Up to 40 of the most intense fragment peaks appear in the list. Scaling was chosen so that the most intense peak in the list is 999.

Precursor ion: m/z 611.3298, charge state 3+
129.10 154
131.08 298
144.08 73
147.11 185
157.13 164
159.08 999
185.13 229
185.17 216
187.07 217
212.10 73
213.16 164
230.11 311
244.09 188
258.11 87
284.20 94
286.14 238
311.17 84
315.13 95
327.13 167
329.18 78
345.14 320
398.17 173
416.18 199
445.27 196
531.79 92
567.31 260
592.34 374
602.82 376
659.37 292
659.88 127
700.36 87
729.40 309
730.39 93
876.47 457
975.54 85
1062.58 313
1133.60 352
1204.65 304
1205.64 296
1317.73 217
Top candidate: TGADAVLAASVFHFGQLK
Confidence in the match: 0.99
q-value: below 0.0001; Organism: Amycolatopsis mediterranei; Precursor neutral mass: 1830.968 Da; Residues whose order the peaks leave open: T1-G2, G15-L17
Peaks accounted for: y_1-H2O at 129.10, a_2 at 131.08, y_1 at 147.11, internal LA-CO at 157.13, b_2 at 159.08, internal LA at 185.13, internal VL-CO at 185.17, internal AD at 187.07, b_3-H2O at 212.10, internal VL at 213.16, b_3 at 230.11, internal GAD at 244.09, internal ADA at 258.11, internal AVL at 284.20, internal DAV at 286.14, internal GADA at 315.13, b_4-H2O at 327.13, internal AASV at 329.18, b_4 at 345.14, b_5-H2O at 398.17, b_5 at 416.18, y_4 at 445.27, y_9(2+) at 531.79, y_10(2+) at 567.31, y_5 at 592.34, y_11(2+) at 602.82, y_12(2+) at 659.37, y_6 at 729.40, y_7 at 876.47, y_8 at 975.54, y_9 at 1062.58, y_10 at 1133.60, y_11 at 1204.65, y_12 at 1317.73

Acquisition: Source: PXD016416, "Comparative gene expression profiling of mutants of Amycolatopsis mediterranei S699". Source organism: Amycolatopsis mediterranei S699. Experimental condition: material: cells. Peptides were generated by digestion with trypsin. Mass spectrometer: Q Exactive.